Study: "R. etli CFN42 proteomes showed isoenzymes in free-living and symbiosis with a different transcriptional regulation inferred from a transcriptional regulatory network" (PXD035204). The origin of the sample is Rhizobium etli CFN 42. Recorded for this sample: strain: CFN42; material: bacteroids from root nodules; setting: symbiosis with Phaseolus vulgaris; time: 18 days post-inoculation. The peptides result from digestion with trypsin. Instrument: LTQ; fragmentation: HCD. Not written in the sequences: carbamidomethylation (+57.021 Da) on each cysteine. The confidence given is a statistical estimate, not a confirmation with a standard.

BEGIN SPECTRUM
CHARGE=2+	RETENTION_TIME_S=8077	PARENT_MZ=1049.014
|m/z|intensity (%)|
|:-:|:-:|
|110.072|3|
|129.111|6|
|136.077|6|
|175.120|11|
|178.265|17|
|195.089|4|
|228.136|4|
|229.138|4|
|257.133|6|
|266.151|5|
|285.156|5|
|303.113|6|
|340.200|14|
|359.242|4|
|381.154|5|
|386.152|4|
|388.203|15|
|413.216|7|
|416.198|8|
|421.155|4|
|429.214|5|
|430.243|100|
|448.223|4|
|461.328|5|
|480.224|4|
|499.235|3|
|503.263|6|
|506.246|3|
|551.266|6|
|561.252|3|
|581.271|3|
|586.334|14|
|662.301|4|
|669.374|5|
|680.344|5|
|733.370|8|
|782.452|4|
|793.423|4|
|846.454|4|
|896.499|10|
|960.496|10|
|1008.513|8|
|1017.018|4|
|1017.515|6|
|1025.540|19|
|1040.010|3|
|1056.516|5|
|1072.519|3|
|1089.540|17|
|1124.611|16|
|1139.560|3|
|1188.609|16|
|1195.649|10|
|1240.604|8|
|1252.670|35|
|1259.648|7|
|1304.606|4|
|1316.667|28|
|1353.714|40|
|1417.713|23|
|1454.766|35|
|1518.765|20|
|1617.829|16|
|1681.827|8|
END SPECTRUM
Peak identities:
  175.120 y1+
  430.243 y4+
  586.334 y6+
  733.370 y7+
  846.454 y8+
  960.496 y9+
  1089.540 y10+
  1188.609 y11+
  1259.648 y12+
  1316.667 y13+
  1417.713 y14+
  1518.765 y15+
  1681.827 y16+
  303.113 b4+
  416.198 b5+
  413.216 y4-NH3+
  669.374 y7-CH4SO+
  782.452 y8-CH4SO+
  896.499 y9-CH4SO+
  1025.540 y10-CH4SO+
  1072.519 y10-NH3+
  1124.611 y11-CH4SO+
  1195.649 y12-CH4SO+
  1252.670 y13-CH4SO+
  1353.714 y14-CH4SO+
  1454.766 y15-CH4SO+
  1617.829 y16-CH4SO+
  561.252 b6-H2O+
  662.301 b7-H2O+
  388.203 a5+
  1017.018 precursor-CH4SO++
  1040.010 precursor-H2O++
  228.136 internal-NL
  136.077 imm Y
  1017.515 precursor-CH4SO++ 13C
First choice: GMGGLYTTGAVENLM[Oxidation]GVPGTR (very strong)
Modifications: oxidation on M15
Formula: C88H145N25O30S2
Calculated monoisotopic mass: 2096.0031 Da
Explained intensity: 77%
Bonds covered: 14 of 20
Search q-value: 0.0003
Taxon: Rhizobium etli
Stretches of unproven order: G1-G4, G16-V17, P18-T20